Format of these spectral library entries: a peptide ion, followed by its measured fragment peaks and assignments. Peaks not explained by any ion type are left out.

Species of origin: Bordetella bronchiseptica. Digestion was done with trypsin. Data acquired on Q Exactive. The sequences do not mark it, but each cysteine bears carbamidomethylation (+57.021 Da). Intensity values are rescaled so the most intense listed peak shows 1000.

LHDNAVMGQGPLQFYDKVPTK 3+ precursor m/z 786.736
101.072	203 = Imm-Q
104.053	203 = Imm-M
110.072	478 = Imm-H
120.081	165 = Imm-F
127.087	91 = GP-CO internal
129.103	393 = y1-H2O
130.086	190 = y1-NH3
136.076	217 = Imm-Y
143.118	109 = AV-CO internal
147.113	316 = y1
155.082	179 = GP internal
171.113	166 = AV internal
183.150	177 = PL-CO internal
186.087	131 = NA internal
199.107	110 = PT internal
211.144	88 = PL internal
223.156	161 = a2
230.077	71 = DN internal
244.129	111 = DK internal
248.161	164 = y2
251.150	557 = b2
253.093	89 = HD internal
268.165	66 = GPL internal
301.114	176 = DNA internal
327.203	71 = y3-H2O
339.203	107 = PLQ internal
345.214	1000 = y3
366.179	93 = b3
400.181	104 = DNAV internal
438.174	64 = HDNA internal
444.282	121 = y4
506.260	67 = YDKV internal
551.258	227 = b5
572.378	90 = y5
622.331	64 = a6
650.327	340 = b6
687.409	89 = y6
764.363	112 = PLQFYD internal
781.370	226 = b7
850.468	164 = y7
966.446	87 = b9
997.536	196 = y8
1023.470	200 = b10
1108.572	85 = y9-NH3
1125.591	100 = y9
1392.762	78 = y12
Reliability: very high, 99%

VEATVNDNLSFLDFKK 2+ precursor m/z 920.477
102.055	203 = Imm-E
120.081	420 = Imm-F
129.102	785 = y1-H2O
130.086	290 = y1-NH3
147.113	525 = y1
201.123	815 = a2
229.118	1000 = b2
275.208	163 = y2
284.123	197 = EAT-H2O internal
300.156	302 = b3
302.135	104 = EAT internal
376.185	108 = FLD internal
383.192	455 = b4-H2O
401.201	224 = b4
422.273	209 = y3
482.260	120 = b5-H2O
537.302	224 = y4
614.305	128 = b6
650.380	141 = y5
797.454	175 = y6
884.485	176 = y7
997.577	129 = y8
1043.498	139 = b10
1226.628	185 = y10
1340.669	479 = y11
1439.750	115 = y12
Reliability: very high, 99%

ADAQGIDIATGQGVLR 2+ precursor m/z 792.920
101.071	252 = Imm-Q
143.118	69 = GI-CO internal
158.092	89 = y1-NH3
159.076	106 = a2
169.061	55 = b2-H2O
171.113	73 = GI internal
175.119	356 = y1
186.088	168 = QG internal
187.071	436 = b2
200.103	372 = AQ internal
230.114	70 = a3
257.124	162 = AQG internal
258.108	258 = b3
288.202	119 = y2
299.171	56 = QGI internal
315.131	169 = DAQ internal
372.150	101 = DAQG internal
386.168	68 = b4
414.200	81 = QGID internal
426.161	85 = b5-NH3
443.189	178 = b5
444.291	107 = y4
572.352	55 = y5
629.374	294 = y6
671.303	62 = b7
730.422	403 = y7
801.458	768 = y8
914.541	379 = y9
1029.568	1000 = y10
1142.642	148 = y11
1199.674	582 = y12
Reliability: very high, 99%